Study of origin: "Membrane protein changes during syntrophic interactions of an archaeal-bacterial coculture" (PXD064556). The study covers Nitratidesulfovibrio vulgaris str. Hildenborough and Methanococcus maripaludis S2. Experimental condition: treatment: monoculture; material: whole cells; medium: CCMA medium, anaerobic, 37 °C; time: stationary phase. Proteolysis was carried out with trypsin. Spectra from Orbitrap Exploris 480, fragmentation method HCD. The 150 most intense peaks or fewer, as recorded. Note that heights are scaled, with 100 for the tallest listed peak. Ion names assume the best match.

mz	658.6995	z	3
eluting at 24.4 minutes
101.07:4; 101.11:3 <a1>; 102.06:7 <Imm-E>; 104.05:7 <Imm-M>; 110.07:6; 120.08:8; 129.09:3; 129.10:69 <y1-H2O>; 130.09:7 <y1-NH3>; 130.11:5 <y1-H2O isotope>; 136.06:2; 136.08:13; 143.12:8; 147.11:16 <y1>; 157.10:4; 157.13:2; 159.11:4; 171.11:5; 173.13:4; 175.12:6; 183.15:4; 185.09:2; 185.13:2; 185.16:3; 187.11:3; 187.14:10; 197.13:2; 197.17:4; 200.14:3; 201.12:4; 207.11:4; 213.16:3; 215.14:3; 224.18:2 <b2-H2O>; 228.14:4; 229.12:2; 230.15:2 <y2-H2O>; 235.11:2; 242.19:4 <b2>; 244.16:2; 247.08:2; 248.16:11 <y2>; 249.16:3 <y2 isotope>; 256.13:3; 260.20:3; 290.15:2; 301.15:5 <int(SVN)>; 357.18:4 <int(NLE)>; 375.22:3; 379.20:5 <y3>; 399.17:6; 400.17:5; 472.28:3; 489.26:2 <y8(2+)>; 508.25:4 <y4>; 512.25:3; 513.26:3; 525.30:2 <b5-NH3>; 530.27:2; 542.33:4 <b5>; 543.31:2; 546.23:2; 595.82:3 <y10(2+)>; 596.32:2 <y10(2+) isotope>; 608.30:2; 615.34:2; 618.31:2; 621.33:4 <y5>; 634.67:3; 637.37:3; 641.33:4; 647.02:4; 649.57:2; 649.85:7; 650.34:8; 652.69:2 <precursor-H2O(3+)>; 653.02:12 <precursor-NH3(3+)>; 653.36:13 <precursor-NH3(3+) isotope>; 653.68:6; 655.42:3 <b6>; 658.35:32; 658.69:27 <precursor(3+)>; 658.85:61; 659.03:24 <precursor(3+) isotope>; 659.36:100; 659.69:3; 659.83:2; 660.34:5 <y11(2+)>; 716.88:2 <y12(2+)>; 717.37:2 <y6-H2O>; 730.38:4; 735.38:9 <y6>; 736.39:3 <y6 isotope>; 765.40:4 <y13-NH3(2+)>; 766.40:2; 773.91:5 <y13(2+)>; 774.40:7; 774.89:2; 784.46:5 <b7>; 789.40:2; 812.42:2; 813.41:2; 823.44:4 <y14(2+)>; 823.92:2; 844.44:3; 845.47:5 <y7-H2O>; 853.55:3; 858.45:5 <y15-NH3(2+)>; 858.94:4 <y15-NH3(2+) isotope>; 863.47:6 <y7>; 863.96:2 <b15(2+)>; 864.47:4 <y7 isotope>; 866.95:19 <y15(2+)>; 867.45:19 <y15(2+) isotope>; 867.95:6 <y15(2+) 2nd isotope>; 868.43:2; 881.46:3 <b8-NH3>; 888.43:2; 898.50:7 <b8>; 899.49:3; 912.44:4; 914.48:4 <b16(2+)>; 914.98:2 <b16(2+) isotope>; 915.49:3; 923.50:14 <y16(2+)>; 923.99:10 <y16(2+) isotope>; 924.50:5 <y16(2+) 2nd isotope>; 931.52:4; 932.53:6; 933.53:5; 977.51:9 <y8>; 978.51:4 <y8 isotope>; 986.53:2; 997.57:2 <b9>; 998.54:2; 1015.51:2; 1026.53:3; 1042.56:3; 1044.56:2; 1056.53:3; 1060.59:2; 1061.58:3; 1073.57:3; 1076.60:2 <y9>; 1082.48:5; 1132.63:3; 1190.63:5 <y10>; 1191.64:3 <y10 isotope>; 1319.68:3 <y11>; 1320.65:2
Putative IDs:
1. KLSVNLENVNKNLEMTK - 0.99
Formula: C84H148N24O28S
Explained intensity: 47%
Bonds covered: 16 of 16
Protein match: Adenylosuccinate lyase (purB, Q6LYM0)
Location: 346-362
Organism: Methanococcus maripaludis
Neutral mass: 1973.077 Da